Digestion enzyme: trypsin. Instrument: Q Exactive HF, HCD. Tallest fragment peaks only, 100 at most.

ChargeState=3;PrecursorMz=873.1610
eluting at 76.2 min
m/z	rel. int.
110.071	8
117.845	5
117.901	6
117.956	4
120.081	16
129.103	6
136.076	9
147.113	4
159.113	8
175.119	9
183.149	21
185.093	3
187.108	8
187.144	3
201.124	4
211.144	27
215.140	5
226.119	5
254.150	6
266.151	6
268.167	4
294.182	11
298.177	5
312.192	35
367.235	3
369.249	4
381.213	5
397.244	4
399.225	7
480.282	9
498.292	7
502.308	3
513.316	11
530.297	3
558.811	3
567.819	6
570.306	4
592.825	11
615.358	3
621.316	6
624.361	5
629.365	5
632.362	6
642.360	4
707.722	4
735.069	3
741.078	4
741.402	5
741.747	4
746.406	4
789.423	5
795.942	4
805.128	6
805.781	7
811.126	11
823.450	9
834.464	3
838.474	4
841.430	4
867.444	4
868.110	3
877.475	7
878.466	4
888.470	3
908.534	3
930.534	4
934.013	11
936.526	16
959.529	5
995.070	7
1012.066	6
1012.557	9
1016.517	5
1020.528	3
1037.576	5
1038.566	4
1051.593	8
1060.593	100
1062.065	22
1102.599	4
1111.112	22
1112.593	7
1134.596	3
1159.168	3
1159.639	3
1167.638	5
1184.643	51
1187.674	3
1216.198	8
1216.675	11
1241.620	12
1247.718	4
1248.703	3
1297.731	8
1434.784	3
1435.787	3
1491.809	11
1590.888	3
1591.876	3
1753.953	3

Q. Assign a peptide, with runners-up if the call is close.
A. VSPLTPGVIYVGHLPQGLFEPQLR
Confidence: good, 90%

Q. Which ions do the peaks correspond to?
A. {"175.12": "y1+", "513.32": "y4+", "642.36": "y5+", "789.42": "y6+", "959.53": "y8+", "1184.64": "y10+", "592.83": "y10++", "1297.73": "y11+", "1434.78": "y12+", "1491.81": "y13+", "746.41": "y13++", "1590.89": "y14+", "795.94": "y14++", "1753.95": "y15+", "877.48": "y15++", "934.01": "y16++", "1012.07": "y18++", "1060.59": "y19++", "1111.11": "y20++", "1167.64": "y21++", "1216.20": "y22++", "811.13": "y22+++", "187.11": "b2+", "397.24": "b4+", "498.29": "b5+", "1051.59": "y19-H2O++", "1102.60": "y20-NH3++", "266.15": "b3-H2O+", "480.28": "b5-H2O+", "159.11": "a2+", "369.25": "a4+", "183.15": "PL-CO internal", "185.09": "SP internal", "187.14": "LT-CO internal", "211.14": "PL internal", "215.14": "LT internal", "226.12": "PQ internal", "254.15": "PGV internal", "294.18": "PLT-H2O internal", "298.18": "SPL internal", "312.19": "PLT internal", "367.24": "PGVI internal", "399.23": "SPLT internal", "530.30": "PGVIY internal", "629.37": "PGVIYV internal", "110.07": "Imm-H", "120.08": "Imm-F", "136.08": "Imm-Y", "1435.79": "y12+ 13C"}